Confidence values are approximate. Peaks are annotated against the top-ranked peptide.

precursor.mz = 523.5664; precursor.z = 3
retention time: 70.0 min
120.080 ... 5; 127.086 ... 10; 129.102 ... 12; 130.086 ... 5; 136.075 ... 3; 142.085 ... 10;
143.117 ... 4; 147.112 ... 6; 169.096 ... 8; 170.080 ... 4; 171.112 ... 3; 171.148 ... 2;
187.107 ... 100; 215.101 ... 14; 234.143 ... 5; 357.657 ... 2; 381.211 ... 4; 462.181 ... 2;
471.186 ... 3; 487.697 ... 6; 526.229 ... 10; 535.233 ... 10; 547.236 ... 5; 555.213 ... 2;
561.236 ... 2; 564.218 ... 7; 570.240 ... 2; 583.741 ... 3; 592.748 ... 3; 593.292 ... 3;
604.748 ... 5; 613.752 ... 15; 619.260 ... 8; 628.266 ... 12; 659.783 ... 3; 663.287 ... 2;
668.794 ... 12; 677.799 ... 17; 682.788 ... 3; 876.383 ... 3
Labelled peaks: -
First choice: not identified

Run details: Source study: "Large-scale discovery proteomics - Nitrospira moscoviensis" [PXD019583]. Sampled organism(s): Nitrospira moscoviensis. Digest: trypsin. MS/MS acquired on Q Exactive.